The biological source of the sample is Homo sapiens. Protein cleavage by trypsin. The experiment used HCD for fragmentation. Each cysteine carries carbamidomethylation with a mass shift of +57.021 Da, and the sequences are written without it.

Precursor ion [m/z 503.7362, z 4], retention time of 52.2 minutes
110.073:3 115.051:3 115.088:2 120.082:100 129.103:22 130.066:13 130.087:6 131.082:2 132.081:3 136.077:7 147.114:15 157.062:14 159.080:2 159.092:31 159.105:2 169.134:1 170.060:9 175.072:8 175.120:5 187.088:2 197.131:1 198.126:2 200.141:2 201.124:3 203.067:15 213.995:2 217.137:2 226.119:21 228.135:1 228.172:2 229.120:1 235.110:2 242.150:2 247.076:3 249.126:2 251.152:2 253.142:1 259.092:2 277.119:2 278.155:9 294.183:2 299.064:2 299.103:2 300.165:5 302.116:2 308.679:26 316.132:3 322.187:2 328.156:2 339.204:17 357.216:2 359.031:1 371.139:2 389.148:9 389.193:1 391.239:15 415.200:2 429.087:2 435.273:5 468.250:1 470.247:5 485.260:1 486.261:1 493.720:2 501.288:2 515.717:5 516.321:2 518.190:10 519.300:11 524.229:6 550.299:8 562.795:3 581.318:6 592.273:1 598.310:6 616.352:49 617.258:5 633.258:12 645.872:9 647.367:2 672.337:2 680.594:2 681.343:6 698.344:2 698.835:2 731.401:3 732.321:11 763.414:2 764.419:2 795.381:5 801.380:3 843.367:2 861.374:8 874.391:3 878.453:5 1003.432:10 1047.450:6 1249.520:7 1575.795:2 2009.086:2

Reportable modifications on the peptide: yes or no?
Negative.

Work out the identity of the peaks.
[(120.082, "immonium F"), (616.352, "y5"), (159.092, "immonium W"), (308.679, "y5 2+"), (129.103, "y1-H2O"), (226.119, "internal-PQ"), (339.204, "internal-PQL"), (203.067, "b2"), (147.114, "y1"), (391.239, "y3"), (519.300, "y4"), (518.190, "b4"), (1003.432, "b8"), (278.155, "y2"), (389.148, "b3"), (175.072, "a2"), (1249.520, "b10"), (130.087, "y1-NH3"), (300.165, "y5-NH3 2+"), (878.453, "y7"), (470.247, "internal-PQLM"), (617.258, "b5"), (247.076, "internal-MD"), (316.132, "internal-WE"), (874.391, "b7"), (201.124, "internal-EV-CO"), (228.172, "internal-VK"), (259.092, "internal-EE"), (698.344, "y11 2+"), (371.139, "b3-H2O"), (302.116, "internal-DW"), (501.288, "y4-H2O"), (242.150, "internal-QL"), (415.200, "internal-WEV"), (763.414, "y6"), (198.126, "internal-PQ-CO"), (357.216, "internal-EVK"), (229.120, "internal-EV"), (486.261, "internal-EVKE")]

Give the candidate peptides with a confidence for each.
SDWEVKEEMDFPQLMK
Conf.: 0.99

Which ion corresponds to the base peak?
Assignment for m/z 120.082: immonium F, i.e. the immonium ion of phenylalanine.